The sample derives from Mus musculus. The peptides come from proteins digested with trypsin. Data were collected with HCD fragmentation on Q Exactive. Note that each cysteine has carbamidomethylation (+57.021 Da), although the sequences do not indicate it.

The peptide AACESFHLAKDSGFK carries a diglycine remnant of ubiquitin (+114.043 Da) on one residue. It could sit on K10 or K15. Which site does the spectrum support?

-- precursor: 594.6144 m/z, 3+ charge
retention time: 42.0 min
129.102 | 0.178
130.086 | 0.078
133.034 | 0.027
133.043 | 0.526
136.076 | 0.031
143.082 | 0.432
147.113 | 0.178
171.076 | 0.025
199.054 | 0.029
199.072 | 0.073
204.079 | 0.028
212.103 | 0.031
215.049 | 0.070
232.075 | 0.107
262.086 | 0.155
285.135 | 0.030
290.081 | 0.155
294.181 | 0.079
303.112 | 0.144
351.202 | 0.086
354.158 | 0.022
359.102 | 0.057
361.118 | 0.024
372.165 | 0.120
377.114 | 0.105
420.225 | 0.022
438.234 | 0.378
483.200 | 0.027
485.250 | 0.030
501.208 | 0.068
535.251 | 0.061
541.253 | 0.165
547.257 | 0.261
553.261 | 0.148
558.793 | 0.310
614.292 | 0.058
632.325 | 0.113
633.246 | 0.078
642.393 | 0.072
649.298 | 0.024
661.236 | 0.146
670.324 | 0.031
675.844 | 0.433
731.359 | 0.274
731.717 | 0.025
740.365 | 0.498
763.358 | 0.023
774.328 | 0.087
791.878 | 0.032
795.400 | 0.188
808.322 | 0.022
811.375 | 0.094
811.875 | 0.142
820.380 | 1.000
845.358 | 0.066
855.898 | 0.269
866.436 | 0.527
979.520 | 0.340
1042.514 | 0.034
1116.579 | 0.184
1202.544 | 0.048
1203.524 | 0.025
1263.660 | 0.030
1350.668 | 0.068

K10, not K15, is consistent with y1 at 147.113, y4 at 438.234 and y5 at 553.261. Localized to K10: AACESFHLAK[GG]DSGFK.

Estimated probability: 0.99
Interpreted peaks: 129.102: y1-H2O, 130.086: y1-NH3, 133.043: immonium C(cam), 143.082: b2, 147.113: y1, 204.079: internal AC-CO, 232.075: internal AC, 262.086: internal CE-CO, 285.135: internal FH, 290.081: internal CE, 294.181: y2, 303.112: b3, 351.202: y3, 354.158: internal SFH-H2O, 359.102: internal CES-H2O, 361.118: internal ACE, 372.165: internal SFH, 377.114: internal CES, 420.225: y4-H2O, 438.234: y4, 485.250: internal SFHL, 501.208: internal ESFH, 535.251: y5-H2O, 547.257: y13(3+), 553.261: y5, 558.793: y9(2+), 632.325: y10(2+), 675.844: y11(2+), 731.359: y12-H2O(2+), 740.365: y12(2+), 795.400: y6, 811.375: y13-H2O(2+), 811.875: y13-H2O(2+) 13C, 820.380: y13(2+), 855.898: y14(2+), 866.436: y7, 979.520: y8, 1116.579: y9, 1350.668: y11